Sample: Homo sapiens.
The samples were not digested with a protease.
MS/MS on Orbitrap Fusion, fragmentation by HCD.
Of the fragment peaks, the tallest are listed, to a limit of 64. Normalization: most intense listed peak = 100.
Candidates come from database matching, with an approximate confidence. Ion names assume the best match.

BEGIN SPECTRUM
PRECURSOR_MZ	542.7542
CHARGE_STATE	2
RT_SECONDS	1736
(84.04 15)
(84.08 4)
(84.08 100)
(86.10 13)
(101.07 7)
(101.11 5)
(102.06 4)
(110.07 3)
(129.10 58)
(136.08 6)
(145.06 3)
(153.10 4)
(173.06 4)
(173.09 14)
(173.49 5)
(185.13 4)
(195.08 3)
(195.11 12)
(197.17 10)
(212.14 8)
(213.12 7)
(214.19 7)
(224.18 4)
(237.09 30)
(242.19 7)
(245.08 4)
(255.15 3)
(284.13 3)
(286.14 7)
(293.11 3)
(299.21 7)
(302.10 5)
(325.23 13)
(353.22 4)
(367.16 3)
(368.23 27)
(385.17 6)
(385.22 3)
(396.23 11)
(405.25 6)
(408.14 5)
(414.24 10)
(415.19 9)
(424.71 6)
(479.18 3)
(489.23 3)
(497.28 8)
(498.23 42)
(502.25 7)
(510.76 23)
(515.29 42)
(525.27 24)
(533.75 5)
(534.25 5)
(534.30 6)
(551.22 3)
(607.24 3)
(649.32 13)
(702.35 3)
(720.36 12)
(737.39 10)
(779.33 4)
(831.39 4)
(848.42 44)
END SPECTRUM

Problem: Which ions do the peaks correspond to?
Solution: y2 +M[Oxidation]A at 237.09, y5 +DAQ at 551.22, b2 +KL at 242.19, b3 +Y at 405.25, b4 +E at 534.30, b5 +D at 649.32, b6 +A at 720.36, b7 +Q at 848.42, b7++ at 424.71, b8++ +M[Oxidation] at 498.23, y2-CH4SO at 173.09, y7-CH4SO at 779.33, b2-H2O at 224.18, b6-H2O at 702.35, b7-NH3 at 831.39, b8-H2O++ at 489.23, a1 at 101.11, a2 at 214.19, precursor-CH4SO++ at 510.76, precursor-H2O++ at 533.75, precursor-NH3++ at 534.25, int. YED at 408.14, int. YEDA at 479.18, immonium E-H2O at 84.04, immonium K-NH3 at 84.08, immonium L/I at 86.10, immonium Q at 101.07, immonium E at 102.06, immonium Y at 136.08

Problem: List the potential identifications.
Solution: KLYEDAQM[Oxidation]A
Confidence: 0.99